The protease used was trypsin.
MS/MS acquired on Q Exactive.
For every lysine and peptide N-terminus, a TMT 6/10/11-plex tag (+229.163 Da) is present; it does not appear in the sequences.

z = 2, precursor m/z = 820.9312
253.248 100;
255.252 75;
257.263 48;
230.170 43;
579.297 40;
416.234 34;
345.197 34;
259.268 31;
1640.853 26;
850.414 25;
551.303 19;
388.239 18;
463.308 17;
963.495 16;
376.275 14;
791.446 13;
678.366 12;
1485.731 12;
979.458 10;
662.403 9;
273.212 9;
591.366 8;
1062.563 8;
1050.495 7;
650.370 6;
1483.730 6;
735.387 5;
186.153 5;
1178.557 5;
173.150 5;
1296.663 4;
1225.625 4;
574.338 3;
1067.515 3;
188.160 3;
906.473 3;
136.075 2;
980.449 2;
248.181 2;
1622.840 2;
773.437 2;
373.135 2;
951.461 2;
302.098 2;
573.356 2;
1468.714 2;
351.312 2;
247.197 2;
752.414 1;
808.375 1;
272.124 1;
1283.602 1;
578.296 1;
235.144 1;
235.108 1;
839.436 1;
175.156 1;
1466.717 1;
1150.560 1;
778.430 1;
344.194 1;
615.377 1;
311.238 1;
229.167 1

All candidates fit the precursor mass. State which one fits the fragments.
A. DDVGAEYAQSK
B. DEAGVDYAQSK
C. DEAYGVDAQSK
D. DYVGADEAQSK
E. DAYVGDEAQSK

E. The b and y ions that match come to 9 for A, 9 for B, 9 for C, 13 for D and 19 for E.

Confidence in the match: secure
Marked peaks: 136.075 Y immonium; 230.170 tag ion; 235.108 int AY; 272.124 int VGD; 302.098 int GDE; 345.197 b1; 373.135 int GDEA; 376.275 y1; 388.239 a2; 416.234 b2; 463.308 y2; 551.303 a3; 573.356 y3-18; 574.338 y3-17; 579.297 b3; 591.366 y3; 650.370 a4; 662.403 y4; 678.366 b4; 735.387 b5; 773.437 y5-18; 791.446 y5; 850.414 b6; 906.473 y6; 951.461 a7; 963.495 y7; 979.458 b7; 1050.495 b8; 1062.563 y8; 1150.560 a9; 1178.557 b9; 1225.625 y9; 1296.663 y10; 1640.853 parent